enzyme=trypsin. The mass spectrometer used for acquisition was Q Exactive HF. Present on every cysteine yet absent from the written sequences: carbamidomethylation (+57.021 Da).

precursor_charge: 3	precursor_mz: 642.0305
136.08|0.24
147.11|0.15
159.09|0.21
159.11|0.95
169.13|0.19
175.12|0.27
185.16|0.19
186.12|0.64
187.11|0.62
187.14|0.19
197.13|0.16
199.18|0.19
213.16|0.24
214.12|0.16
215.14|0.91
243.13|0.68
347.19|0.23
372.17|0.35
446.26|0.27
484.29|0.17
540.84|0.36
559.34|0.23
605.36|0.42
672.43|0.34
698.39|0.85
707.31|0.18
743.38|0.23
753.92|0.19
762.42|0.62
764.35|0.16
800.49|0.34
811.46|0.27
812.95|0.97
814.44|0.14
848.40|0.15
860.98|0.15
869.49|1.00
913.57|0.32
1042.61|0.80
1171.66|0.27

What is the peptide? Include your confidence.
SVLTQWELRPQQIVAR
Est. probability: 99%

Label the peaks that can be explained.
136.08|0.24 ?
147.11|0.15 ?
159.09|0.21 imm W
159.11|0.95 a2
169.13|0.19 ?
175.12|0.27 y1
185.16|0.19 int(VL-CO)
186.12|0.64 ?
187.11|0.62 b2
187.14|0.19 int(LT-CO)
197.13|0.16 int(LT-H2O)
199.18|0.19 ?
213.16|0.24 int(VL)
214.12|0.16 ?
215.14|0.91 int(LT)
243.13|0.68 ?
347.19|0.23 ?
372.17|0.35 ?
446.26|0.27 ?
484.29|0.17 y8^2+
540.84|0.36 y9^2+
559.34|0.23 ?
605.36|0.42 y10^2+
672.43|0.34 ?
698.39|0.85 y11^2+
707.31|0.18 ?
743.38|0.23 ?
753.92|0.19 y12-NH3^2+
762.42|0.62 y12^2+
764.35|0.16 ?
800.49|0.34 ?
811.46|0.27 ?
812.95|0.97 y13^2+
814.44|0.14 ?
848.40|0.15 ?
860.98|0.15 y14-NH3^2+
869.49|1.00 y14^2+
913.57|0.32 ?
1042.61|0.80 ?
1171.66|0.27 ?
Likely co-fragmented peptide: IEELQLIVAEK, charge 2, m/z 642.88; its peaks: y1 (147.11); b2 (243.13); y3 (347.19); b3 (372.17); y4 (446.26); y5 (559.34); y6 (672.43); y8 (913.57); y9 (1042.61); y10 (1171.66)